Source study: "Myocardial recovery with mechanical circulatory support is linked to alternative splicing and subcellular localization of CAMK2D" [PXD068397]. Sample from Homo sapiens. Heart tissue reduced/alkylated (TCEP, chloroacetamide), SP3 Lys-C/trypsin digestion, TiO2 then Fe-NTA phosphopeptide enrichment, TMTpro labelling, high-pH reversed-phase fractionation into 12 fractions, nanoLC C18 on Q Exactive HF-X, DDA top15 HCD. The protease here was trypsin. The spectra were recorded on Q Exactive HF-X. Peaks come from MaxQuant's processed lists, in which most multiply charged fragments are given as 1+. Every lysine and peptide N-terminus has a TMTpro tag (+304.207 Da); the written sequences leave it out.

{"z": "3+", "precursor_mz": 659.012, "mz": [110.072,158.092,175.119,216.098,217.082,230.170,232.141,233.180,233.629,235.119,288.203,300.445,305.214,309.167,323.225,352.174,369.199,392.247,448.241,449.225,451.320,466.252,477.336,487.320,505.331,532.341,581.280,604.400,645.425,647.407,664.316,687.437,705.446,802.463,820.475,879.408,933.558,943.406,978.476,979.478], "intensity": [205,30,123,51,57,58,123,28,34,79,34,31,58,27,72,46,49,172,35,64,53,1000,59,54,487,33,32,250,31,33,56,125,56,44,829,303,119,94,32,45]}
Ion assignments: 175.119 y1 +R; 232.141 y2 +G; 369.199 y3 +H; 466.252 y4 +P; 233.629 y4^2; 581.280 y5 +D; 943.406 y8 +SQM[+15.9949]; 392.247 b1 +S; 505.331 b2 +I; 604.400 b3 +V; 705.446 b4 +T; 820.475 b5 +D; 933.558 b6 +L; 158.092 y1-17; 352.174 y3-17; 448.241 y4-18; 449.225 y4-17; 664.316 y6-64; 879.408 y8-64; 978.476 y9-64; 487.320 b2-18; 687.437 b4-18; 802.463 b5-18; 477.336 a2; 216.098 int. SQ; 217.082 int. TD; 235.119 int. PH; 110.072 immonium H; 305.214 tag ion
Likeliest peptide: SIVTDLVSQM[+15.9949]DPHGR [firm]
Calculated monoisotopic mass: 1974.0165 Da
Cleavages seen: 12 of 14
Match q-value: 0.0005
Organism: Homo sapiens
Measured neutral mass: 1974.014 Da